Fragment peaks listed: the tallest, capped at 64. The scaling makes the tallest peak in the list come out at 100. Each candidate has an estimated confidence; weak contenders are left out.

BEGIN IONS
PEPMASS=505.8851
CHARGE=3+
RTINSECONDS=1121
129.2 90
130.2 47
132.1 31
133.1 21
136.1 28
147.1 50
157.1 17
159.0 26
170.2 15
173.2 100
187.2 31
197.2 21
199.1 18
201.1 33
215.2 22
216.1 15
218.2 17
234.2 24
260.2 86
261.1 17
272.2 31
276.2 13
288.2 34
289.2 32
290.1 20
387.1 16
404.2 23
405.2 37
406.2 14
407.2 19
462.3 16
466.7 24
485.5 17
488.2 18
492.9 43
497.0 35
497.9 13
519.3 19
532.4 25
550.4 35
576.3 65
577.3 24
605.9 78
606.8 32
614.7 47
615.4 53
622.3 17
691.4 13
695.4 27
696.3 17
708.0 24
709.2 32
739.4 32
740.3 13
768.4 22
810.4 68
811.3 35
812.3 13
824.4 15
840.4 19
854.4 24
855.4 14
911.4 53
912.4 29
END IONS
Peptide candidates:
1) TWQ(+0.98)DC(+57.02)EYKDAAK [0.95]
Precursor error: -0.8 ppm; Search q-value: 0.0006; Protein: Kininogen-1 (KNG1, P01042); Position in protein: 90-101; Taxon: Homo sapiens; Precursor neutral mass: 1514.633 Da
Fragment ions: 129.2 -> y1-H2O, 136.1 -> imm. Y, 147.1 -> y1, 159.0 -> imm. W, 218.2 -> y2, 260.2 -> a2, 288.2 -> b2, 387.1 -> y4-NH3, 404.2 -> y4, 492.9 -> y8 2+ or b7 2+, 532.4 -> y5, 550.4 -> y9 2+, 614.7 -> y10 2+ or b9 2+, 695.4 -> y6, 708.0 -> y11 2+, 824.4 -> y7

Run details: Taxon: Homo sapiens. Experimental condition: material: cerebrospinal fluid; clinical group: non-pregnant. Proteins were subjected to digestion with trypsin. The spectra come from Orbitrap Fusion Lumos, and fragmentation was by HCD. MS2 resolution: low (0.5 m/z tolerance).